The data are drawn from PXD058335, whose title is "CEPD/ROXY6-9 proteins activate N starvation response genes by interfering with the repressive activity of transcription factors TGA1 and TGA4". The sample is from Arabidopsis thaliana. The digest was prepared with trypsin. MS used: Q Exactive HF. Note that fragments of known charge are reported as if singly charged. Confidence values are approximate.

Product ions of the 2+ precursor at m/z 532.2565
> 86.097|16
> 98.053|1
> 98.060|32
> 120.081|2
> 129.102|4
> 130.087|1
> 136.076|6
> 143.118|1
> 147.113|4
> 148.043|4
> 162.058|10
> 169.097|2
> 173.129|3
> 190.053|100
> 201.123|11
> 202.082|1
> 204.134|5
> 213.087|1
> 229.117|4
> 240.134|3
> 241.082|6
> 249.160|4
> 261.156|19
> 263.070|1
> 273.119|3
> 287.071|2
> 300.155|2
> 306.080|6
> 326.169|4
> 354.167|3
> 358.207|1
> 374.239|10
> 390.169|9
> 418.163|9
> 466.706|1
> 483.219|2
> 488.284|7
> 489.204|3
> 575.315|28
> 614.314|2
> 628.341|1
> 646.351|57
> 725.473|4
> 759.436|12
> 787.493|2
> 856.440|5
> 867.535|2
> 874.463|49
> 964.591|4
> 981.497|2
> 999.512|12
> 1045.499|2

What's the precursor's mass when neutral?
1062.498 Da, from (m/z − 1.00728) × 2.

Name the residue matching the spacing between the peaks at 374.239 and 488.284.
Observed difference: 114.045. Matching residue: asparagine (N). Residue mass: 114.043.

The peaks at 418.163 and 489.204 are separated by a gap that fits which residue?
The two peaks differ by 71.041; this matches alanine (A), residue mass 71.037.

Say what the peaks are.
{"147.11": "y1 +K", "204.13": "y2 +G", "261.16": "y3 +G", "374.24": "y4 +L", "488.28": "y5 +N", "575.32": "y6 +S", "646.35": "y7 +A", "759.44": "y8 +L", "874.46": "y9 +D", "190.05": "b1 +[Acetyl]-M[Oxidation]", "418.16": "b3 +DL", "489.20": "b4 +A", "129.10": "y1-H2O", "130.09": "y1-NH3", "628.34": "y7-H2O", "241.08": "b2-CH4SO", "287.07": "b2-H2O", "354.17": "b3-CH4SO", "162.06": "a1", "390.17": "a3", "201.12": "int DL-CO", "202.08": "int SN", "229.12": "int DL", "273.12": "int ASN", "300.16": "int DLA", "86.10": "imm. L/I"}

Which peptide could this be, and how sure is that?
[Acetyl]-M[Oxidation]DLASNLGGK
Assignment confidence: 0.99

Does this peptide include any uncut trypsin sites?
Zero.

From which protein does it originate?
Cycloartenol-C-24-methyltransferase (SMT1, Q9LM02), residues 1 to 10 (shared; other genes: 3).

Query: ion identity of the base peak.
Identity of m/z 190.053: b1 - the first residue (M), charge 1+.